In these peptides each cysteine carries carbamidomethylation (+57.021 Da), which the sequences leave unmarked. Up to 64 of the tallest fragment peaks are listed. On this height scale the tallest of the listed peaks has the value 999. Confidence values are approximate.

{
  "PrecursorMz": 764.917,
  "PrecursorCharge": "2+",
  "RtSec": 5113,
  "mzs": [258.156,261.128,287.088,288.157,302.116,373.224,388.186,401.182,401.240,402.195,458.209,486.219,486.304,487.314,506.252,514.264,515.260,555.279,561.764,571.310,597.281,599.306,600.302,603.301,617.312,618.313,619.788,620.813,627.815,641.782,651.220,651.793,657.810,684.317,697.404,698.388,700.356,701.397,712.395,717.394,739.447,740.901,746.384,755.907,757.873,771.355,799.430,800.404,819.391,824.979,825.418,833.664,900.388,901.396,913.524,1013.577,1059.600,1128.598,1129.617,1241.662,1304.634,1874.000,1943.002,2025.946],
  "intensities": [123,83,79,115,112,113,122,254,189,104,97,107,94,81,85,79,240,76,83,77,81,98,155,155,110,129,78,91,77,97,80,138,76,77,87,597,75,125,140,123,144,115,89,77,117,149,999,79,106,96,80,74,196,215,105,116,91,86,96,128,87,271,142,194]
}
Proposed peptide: SSILDTLTPDIPTR 0.99
Intensity explained: 34%; Bond coverage: 8 of 13; Residues whose order the peaks leave open: S1-I3, P9-D10, P12-R14
Explained peaks: 258.156 y2-H2O, 288.157 b3, 373.224 y3, 401.240 b4, 486.304 y4, 599.306 b6-H2O, 617.312 b6, 698.388 y6, 712.395 b7-H2O, 755.907 precursor-H2O^2+, 799.430 y7, 1013.577 y9, 1128.598 y10, 1241.662 y11

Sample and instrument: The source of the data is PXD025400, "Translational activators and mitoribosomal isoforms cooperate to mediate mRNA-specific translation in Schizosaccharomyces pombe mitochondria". Sample organism: Schizosaccharomyces pombe 927. The sample: material: mitochondria; extract: anti-cMyc immunoprecipitate. Proteolysis was carried out with trypsin. Acquisition was done on timsTOF Pro.